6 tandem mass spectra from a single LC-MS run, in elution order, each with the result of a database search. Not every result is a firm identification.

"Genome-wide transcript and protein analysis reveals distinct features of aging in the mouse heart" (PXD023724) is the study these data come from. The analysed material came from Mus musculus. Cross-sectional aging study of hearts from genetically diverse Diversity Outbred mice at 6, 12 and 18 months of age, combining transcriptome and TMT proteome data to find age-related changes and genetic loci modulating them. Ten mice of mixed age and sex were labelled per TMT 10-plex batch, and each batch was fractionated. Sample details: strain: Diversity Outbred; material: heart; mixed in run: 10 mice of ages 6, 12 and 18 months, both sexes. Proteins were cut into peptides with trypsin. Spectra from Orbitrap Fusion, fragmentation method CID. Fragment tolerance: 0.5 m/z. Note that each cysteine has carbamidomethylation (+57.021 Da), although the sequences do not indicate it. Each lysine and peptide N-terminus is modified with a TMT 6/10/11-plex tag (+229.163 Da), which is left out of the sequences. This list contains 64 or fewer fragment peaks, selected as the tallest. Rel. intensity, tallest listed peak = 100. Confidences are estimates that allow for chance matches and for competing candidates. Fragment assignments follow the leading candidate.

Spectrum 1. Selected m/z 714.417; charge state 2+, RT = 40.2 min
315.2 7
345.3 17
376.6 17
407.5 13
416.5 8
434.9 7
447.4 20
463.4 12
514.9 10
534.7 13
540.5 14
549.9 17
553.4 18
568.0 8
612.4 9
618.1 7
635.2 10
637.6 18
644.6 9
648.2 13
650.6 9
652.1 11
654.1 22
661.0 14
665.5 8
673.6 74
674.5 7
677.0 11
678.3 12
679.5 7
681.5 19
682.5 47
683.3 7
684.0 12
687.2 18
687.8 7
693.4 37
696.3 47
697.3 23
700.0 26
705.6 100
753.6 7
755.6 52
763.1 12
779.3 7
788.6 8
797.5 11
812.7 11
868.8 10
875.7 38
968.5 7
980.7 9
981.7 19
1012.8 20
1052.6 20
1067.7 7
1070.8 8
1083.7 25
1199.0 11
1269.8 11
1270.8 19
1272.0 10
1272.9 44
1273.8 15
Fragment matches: parent-H2O++ at 705.6, y4 at 673.6, b5 at 755.6, y6 at 875.7, y8 at 1083.7, y2 at 447.4, b8 at 1052.6, y7 at 1012.8, b7 at 981.7, b3 at 553.4, b1 at 345.3, a4 at 612.4, b2 at 416.5, y5 at 788.6, y4 isotope at 674.5, b6++ at 434.9
Plausible peptides:
* DAHSN(+0.98)LLAK [99%]
Molecular formula: C57[13C]8H108N14[15N]2O19

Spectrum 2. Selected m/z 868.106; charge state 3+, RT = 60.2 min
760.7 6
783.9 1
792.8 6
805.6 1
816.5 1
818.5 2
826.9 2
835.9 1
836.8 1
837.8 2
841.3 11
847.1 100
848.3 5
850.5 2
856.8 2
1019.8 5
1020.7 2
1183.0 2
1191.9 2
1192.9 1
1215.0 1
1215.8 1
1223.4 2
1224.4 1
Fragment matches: -
Plausible peptides: unknown

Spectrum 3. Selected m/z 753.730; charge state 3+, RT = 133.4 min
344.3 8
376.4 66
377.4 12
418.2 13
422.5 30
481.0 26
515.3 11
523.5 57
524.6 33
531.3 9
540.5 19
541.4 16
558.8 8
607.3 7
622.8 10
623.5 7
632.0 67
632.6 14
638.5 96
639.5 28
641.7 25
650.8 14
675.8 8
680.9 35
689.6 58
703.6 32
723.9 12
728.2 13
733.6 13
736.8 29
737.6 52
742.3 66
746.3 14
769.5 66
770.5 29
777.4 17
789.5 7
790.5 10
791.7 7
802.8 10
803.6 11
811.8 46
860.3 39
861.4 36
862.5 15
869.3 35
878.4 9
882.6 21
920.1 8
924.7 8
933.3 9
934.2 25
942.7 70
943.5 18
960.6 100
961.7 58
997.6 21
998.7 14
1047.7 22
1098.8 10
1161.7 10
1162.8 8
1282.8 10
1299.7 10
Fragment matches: b7 at 960.6, y3 at 638.5, b15++ at 942.7, b10++ at 632.0, y1 at 376.4, y4 at 769.5, b7 isotope at 961.7, b11++ at 689.6, y2 at 523.5, b13++ at 811.8, y13++ or b14-H2O++ at 860.3, b14++ at 869.3, b4 at 703.6, y4 isotope at 770.5, y3 isotope at 639.5, b8 at 1047.7, y5 at 882.6, y6 at 997.6, b3 at 540.5, y6 isotope at 998.7, b12++ at 746.3, y9++ at 650.8, y1 isotope at 377.4, b8-H2O++ at 515.3, b5 at 790.5, y9 at 1299.7, y7 at 1098.8, b9 at 1161.7, b9 isotope at 1162.8, b1 at 344.3
Plausible peptides:
* NPVYSAVSNTDLMDFK [99%]
Molecular formula: C95[13C]8H161N21[15N]2O31S

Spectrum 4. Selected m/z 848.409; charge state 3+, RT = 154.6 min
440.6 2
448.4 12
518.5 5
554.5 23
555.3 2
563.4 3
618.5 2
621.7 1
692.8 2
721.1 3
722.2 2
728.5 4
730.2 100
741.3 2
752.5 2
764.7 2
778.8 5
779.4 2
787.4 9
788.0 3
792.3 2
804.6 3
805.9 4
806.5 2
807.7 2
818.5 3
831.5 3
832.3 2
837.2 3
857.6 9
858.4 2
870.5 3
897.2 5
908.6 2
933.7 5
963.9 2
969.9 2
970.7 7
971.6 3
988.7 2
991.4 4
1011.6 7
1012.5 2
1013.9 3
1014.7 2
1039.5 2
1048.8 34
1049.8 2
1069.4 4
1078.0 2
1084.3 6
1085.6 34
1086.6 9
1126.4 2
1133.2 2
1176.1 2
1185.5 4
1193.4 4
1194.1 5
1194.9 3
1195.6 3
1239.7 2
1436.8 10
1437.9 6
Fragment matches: y12++ at 730.2, b16++ at 1048.8, b7 at 1085.6, y3 at 448.4, b5 at 857.6, b7 isotope at 1086.6, y13++ at 787.4, b6 at 970.7, y7 at 933.7, b4 at 728.5, y17++ at 1013.9, y4 at 563.4, y6 at 804.6, b6 isotope at 971.6, b13++ at 870.5, b5 isotope at 858.4
Plausible peptides:
* CQPLELDGLGFEELQDLCR plus a sodium ion in place of a proton (+21.982 Da), site not determined [90%]

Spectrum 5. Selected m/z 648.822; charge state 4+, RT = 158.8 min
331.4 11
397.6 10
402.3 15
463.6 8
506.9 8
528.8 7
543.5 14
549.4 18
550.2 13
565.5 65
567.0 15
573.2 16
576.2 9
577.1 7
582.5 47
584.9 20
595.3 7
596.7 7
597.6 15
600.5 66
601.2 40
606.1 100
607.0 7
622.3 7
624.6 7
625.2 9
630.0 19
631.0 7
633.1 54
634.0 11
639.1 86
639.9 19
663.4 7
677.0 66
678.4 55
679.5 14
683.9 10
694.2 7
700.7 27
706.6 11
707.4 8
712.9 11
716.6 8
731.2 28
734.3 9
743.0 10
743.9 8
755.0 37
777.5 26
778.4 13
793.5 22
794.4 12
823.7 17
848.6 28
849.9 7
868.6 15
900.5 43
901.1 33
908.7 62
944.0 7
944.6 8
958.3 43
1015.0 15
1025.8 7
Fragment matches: y5 at 565.5, b14++ at 908.7, y6 at 678.4, y16++ at 900.5, b15++ at 958.3, y8 at 848.6, y7 at 777.5, b5 at 793.5, b12++ at 823.7, y4 at 402.3, b3 at 543.5, y6 isotope at 679.5, b5 isotope at 794.4, y3 at 331.4, b4 at 706.6, y13++ at 743.0, y17++ at 944.0, y18++ at 1025.8
Plausible peptides:
* QGQYSPM(+15.99)AIEEQVAVIYAGVR, carrying a calcium ion in place of two protons (+37.947 Da) at an undetermined site [85%]
* another sequence or form [15%]

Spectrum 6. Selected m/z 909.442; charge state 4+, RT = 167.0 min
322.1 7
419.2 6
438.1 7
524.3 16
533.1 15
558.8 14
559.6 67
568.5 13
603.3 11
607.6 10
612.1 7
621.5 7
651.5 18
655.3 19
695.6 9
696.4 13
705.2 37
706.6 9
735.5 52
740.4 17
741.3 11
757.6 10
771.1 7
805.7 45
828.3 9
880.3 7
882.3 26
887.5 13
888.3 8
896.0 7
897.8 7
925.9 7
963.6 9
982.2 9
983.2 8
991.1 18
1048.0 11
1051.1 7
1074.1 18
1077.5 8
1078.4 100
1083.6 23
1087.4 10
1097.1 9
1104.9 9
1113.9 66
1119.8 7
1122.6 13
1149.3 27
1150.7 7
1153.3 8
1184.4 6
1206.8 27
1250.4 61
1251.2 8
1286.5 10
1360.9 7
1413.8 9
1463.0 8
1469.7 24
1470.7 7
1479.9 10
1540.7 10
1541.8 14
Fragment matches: y18++ at 1078.4, y19++ at 1113.9, y22++ at 1250.4, y12++ at 735.5, b5 at 805.7, b12++ at 705.2, y20++ at 1149.3, y21++ at 1206.8, y12 at 1469.7, b19-H2O++ at 1074.1, b17++ at 991.1, b8++ or y8++ at 533.1, y9 at 1122.6, b9++ at 568.5, y7-H2O at 887.5, b18++ at 1048.0, b3 at 607.6, y13 at 1540.7, b13 at 1479.9, b4 at 706.6, b17-H2O++ at 982.2, b7 at 963.6, y7-H2O isotope at 888.3, b10++ at 612.1, y2 at 322.1, y12 isotope at 1470.7, y13++ at 771.1
Plausible peptides:
* YTIVVSATASDAAPLQYLAPYSGCSM(+15.99)GEYFR selected as M+1 [75%]
* YTIVVSATASDAAPLQ(+0.98)YLAPYSGCSM(+15.99)GEYFR [10%]